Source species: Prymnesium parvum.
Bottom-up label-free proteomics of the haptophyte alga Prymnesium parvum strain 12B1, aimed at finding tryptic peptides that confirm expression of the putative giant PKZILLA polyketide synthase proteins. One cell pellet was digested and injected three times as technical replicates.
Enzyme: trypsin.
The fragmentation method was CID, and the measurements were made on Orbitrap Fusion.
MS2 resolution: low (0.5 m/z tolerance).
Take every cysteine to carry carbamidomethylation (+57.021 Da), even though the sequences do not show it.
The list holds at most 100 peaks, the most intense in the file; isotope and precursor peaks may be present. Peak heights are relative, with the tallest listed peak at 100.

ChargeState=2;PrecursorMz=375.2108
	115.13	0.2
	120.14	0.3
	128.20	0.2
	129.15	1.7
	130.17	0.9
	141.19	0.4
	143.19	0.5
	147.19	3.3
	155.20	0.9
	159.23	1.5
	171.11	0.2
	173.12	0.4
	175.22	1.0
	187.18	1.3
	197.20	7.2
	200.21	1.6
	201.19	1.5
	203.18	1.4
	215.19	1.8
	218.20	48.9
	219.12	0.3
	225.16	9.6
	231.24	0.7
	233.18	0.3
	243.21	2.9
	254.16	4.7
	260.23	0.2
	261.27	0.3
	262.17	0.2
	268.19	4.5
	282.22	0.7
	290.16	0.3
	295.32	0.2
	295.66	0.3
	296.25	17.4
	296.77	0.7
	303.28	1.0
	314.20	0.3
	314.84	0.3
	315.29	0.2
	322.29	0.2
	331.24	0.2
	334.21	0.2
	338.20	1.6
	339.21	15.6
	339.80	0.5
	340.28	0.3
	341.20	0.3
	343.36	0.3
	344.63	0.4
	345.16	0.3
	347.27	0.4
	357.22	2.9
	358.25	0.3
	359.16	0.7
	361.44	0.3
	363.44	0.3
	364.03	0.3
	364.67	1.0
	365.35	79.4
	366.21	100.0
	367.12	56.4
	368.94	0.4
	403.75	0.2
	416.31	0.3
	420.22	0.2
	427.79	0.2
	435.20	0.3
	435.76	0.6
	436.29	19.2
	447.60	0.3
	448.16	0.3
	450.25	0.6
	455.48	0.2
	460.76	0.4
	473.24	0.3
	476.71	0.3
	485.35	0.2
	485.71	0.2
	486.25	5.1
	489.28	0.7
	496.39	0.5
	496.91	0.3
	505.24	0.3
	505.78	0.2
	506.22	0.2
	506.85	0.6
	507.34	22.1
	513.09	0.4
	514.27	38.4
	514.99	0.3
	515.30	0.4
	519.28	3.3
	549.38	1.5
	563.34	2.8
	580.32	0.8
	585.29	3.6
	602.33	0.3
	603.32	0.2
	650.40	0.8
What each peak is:
| m/z | ion |
|---|---|
| 147.19 | y_1 +K |
| 218.20 | y_2 +A |
| 365.35 | y_3 +F |
| 436.29 | y_4 +A |
| 507.34 | y_5 +A |
| 254.16 | y_5^2 |
| 243.21 | b_2 +EL |
| 225.16 | b_2-H2O |
| 296.25 | b_3-H2O |
| 514.27 | b_5-H2O |
| 585.29 | b_6-H2O |
| 357.22 | a_4 |
| 366.21 | precursor-H2O^2 |
Proposed peptide: ELAAFAK
Chance of being right: 0.98
Mods: none | Elemental formula: C35H56N8O10 | Theoretical neutral mass: 748.4119 Da | Bond coverage: 5 of 6 | Source protein: Phosphoglycerate kinase (AB1Y20_015805, A0AB34K1V0) | Location: 195-201 | Organism: Prymnesium parvum | Measured neutral mass: 748.407 Da | Residues the ladder does not order: E1-L2